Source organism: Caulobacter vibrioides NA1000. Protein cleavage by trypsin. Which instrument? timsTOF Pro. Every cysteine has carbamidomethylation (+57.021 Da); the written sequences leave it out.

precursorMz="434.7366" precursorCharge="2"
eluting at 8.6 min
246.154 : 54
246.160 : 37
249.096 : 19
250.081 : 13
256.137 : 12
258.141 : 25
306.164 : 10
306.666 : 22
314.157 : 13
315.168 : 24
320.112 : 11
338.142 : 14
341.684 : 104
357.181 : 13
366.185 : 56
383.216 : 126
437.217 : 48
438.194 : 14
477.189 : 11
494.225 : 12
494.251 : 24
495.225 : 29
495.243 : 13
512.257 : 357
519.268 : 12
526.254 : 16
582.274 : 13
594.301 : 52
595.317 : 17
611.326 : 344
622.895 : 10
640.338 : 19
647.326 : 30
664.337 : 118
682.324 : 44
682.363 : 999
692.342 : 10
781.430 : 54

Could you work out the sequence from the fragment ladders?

At charge 2+, a precursor m/z of 434.7366 gives a neutral mass of 867.459 Da.

Reading from the C-terminal end, the y series starts at water plus a proton (19.018):
y2 246.154: +227.136 = a mass that would fit A + R, or L/I + N, or Q + V
y3 383.216: +137.062 = H
y4 512.257: +129.041 = E
y5 611.326: +99.069 = V
y6 682.363: +71.037 = A
y7 781.430: +99.067 = V
Going from the last y ion to the whole peptide (MH+): 87.04 = S

From these steps alone: SVAVEH[227.136 Da].

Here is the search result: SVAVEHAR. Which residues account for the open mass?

- AR: calculated 227.138, observed 227.136
Whole peptide: calculated 867.456 Da, measured 867.459.

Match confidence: 99%
Fragment assignments: y2 246.154 | b3 258.141 | y5^2 306.164 | y6^2 341.684 | y3-NH3 366.185 | y3 383.216 | int. AVEH 437.217 | y4-H2O 494.251 | y4-NH3 495.225 | y4 512.257 | y5-NH3 594.301 | y5 611.326 | y6 682.363 | y7 781.430